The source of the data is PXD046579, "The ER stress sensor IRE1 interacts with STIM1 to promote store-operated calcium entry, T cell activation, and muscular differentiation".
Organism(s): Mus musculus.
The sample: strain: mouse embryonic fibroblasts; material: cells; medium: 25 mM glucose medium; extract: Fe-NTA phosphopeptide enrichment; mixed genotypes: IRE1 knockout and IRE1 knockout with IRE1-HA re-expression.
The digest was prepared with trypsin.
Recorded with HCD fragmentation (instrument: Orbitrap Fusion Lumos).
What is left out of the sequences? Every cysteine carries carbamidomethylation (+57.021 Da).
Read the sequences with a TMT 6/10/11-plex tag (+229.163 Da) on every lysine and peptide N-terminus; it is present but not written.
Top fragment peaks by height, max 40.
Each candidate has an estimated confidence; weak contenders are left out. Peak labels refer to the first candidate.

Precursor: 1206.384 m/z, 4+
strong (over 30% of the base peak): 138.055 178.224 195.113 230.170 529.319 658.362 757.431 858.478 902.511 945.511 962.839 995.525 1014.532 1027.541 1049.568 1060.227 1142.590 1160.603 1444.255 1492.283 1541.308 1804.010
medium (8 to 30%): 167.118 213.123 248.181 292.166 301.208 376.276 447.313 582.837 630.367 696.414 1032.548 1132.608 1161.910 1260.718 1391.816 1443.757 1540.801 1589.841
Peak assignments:
| m/z | ion |
|---|---|
| 376.28 | y1 |
| 447.31 | y2 |
| 1391.82 | y8 |
| 696.41 | y8^2 |
| 1804.01 | y12 |
| 902.51 | y12^2 |
| 1443.76 | y22^2 |
| 962.84 | y22^3 |
| 1492.28 | y23^2 |
| 1540.80 | y24^2 |
| 1027.54 | y24^3 |
| 301.21 | b1 |
| 529.32 | b3 |
| 658.36 | b4 |
| 757.43 | b5 |
| 858.48 | b6 |
| 945.51 | b7 |
| 1032.55 | b8 |
| 1160.60 | b9 |
| 1014.53 | b8-H2O |
| 1142.59 | b9-H2O |
| 630.37 | a4 |
| 1132.61 | a9 |
| 167.12 | int(PP-CO) |
| 195.11 | int(PP) |
| 292.17 | int(PPP) |
| 230.17 | intact tag |
| 1444.26 | y22^2+i |
| 1541.31 | y24^2+i |
Call: ALDEVTSSQPPPPPPPPPPTQEAQETTPSLDEELSKEAK (good)
Mods: only the fixed ones; Formula: C204[13C]12H344N47[15N]3O73; Matched intensity: 75%; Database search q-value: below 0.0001; Protein match: Drebrin (Dbn1, Q9QXS6); Protein's organism: Mus musculus; Order not fixed by the main ion series: L2-D3, P18-T27, P28-D31, E32-E37